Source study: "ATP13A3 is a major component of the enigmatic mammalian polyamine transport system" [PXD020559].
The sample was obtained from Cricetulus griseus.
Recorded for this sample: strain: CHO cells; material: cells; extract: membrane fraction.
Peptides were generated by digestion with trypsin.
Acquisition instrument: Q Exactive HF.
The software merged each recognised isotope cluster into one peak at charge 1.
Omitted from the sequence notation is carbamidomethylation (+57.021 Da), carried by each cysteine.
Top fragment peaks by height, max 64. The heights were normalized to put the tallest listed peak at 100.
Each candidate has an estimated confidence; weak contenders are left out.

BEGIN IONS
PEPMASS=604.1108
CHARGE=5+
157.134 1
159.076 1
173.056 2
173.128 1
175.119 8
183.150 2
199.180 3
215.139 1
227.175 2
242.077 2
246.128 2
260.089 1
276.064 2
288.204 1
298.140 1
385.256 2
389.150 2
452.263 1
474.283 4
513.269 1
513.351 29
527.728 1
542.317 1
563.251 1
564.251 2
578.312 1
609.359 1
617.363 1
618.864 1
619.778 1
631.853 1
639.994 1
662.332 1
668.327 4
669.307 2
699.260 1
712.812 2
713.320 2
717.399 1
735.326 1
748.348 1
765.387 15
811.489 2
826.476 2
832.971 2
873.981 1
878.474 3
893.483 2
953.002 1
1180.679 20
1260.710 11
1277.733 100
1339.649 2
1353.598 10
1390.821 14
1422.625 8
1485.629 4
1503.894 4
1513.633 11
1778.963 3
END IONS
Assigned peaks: nothing assigned
Sequence: unidentified
Observed mass: 3015.518 Da